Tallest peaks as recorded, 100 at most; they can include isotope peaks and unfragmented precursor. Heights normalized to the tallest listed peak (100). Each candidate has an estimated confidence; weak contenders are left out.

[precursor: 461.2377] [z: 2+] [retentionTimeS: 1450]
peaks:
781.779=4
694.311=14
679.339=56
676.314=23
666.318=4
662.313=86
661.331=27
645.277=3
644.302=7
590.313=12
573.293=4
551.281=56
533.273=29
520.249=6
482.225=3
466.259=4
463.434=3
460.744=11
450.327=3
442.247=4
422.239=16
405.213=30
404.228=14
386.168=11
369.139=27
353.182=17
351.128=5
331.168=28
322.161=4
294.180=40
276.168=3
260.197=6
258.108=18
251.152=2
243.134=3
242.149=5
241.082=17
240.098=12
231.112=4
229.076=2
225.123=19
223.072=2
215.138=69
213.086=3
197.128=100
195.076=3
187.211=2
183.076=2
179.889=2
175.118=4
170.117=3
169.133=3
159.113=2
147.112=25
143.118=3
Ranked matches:
1. EIQEQFK, probability 98%
PTMs: none
Chemical formula: C41H64N10O14
Monoisotopic mass: 920.4603 Da
Precursor mass error: +0.5 ppm
Intensity explained: 66%
Cleavages seen: 5 of 6
Precursor neutral mass: 920.461 Da
Fragment annotation:
- y1, 147.112
- a2, 215.138
- b2-H2O, 225.123
- internal-QE-H2O, 240.098
- internal-IQ, 242.149
- b2, 243.134
- internal-QE, 258.108
- y2-H2O, 276.168
- y2, 294.180
- y5-H2O²⁺, 331.168
- b3-H2O, 353.182
- internal-QEQ, 386.168
- y3-H2O, 404.228
- y3-NH3, 405.213
- y3, 422.239
- b4-H2O, 482.225
- y4-H2O, 533.273
- y4, 551.281
- y5-H2O, 661.331
- y5-NH3, 662.313
- y5, 679.339

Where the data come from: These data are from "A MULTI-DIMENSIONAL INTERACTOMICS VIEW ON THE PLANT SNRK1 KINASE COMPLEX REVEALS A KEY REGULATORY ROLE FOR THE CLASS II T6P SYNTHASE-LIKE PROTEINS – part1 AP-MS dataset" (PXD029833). Sample organism: Arabidopsis thaliana. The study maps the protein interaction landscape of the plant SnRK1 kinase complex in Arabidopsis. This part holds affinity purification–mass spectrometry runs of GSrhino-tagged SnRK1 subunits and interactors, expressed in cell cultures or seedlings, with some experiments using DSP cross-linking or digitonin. Proteolysis was carried out with trypsin.